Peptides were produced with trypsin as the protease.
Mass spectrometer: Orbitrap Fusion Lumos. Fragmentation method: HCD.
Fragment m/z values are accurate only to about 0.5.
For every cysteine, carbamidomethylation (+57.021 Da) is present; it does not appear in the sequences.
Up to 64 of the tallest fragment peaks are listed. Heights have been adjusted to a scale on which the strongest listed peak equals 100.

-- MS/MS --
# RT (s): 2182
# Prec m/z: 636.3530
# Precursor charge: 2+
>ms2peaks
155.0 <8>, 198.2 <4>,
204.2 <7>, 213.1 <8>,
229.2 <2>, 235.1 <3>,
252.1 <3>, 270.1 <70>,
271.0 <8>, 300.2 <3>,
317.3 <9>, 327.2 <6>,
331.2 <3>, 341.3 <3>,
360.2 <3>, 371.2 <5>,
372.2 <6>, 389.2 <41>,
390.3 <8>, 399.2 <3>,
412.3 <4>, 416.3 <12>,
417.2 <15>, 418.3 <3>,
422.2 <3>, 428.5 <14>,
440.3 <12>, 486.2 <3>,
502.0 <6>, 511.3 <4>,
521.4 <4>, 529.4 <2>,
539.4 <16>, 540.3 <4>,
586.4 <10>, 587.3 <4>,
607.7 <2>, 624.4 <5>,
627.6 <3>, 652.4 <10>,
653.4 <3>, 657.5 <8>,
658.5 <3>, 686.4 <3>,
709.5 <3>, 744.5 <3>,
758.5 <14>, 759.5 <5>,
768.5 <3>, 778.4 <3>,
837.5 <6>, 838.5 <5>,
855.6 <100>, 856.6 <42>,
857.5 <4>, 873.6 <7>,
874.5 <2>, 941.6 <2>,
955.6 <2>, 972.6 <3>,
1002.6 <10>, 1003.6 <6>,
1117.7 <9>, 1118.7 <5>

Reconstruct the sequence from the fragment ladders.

Precursor at m/z 636.3530 and 2+, hence neutral mass 1270.691 Da.

The y series is read from the C-terminus and starts from water plus a proton (19.018):
y2 204.2: +185.2 = a gap that fits A + N, or G + K/Q (order open)
y3 317.3: +113.1 = L/I
y4 416.3: +99.0 = V
y5 529.4: +113.1 = L/I
y6 586.4: +57.0 = G
y7 657.5: +71.1 = A
y8 758.5: +101.0 = T
y9 855.6: +97.1 = P
y10 1002.6: +147.0 = F
y11 1117.7: +115.1 = D
What remains between the final y ion and the whole peptide (MH+)? 154.0 = a gap that fits G + P (order open)

The b series is read from the N-terminus and starts from a proton (1.007):
b2 155.0: +154.0 = a gap that fits G + P (order open)
b3 270.1: +115.1 = D
b4 417.2: +147.1 = F
b(n) 686.4: +269.2 = a gap that fits L/I + R (order open)
b(n) 955.6: +269.2 = a gap that fits L/I + R (order open)
Remaining mass between the last b ion and MH+ - H2O: 298.1 = a gap, left open

These singly charged ions give only part of the sequence: (154.0 Da)DFPTAGLVL(185.2 Da). L = Leu or Ile.

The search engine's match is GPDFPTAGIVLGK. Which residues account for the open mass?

GP weighs 154.074, for the gap of 154.0.
GK weighs 185.116, for the gap of 185.2.
Total: 1270.692 Da calculated, 1270.691 Da from the precursor.

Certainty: 99%
Ion assignments: 155.0 is b2, 204.2 is y2, 252.1 is b3-H2O, 270.1 is b3, 300.2 is y3-NH3, 317.3 is y3, 389.2 is a4, 399.2 is b4-H2O, 416.3 is y4, 417.2 is b4, 418.3 is b4 isotope, 428.5 is y9^2+, 486.2 is a5, 511.3 is y5-H2O, 529.4 is y5, 586.4 is y6, 657.5 is y7, 658.5 is y7 isotope, 686.4 is b7, 758.5 is y8, 759.5 is y8 isotope, 837.5 is y9-H2O, 855.6 is y9, 856.6 is y9 isotope, 955.6 is b10, 1002.6 is y10, 1003.6 is y10 isotope, 1117.7 is y11, 1118.7 is y11 isotope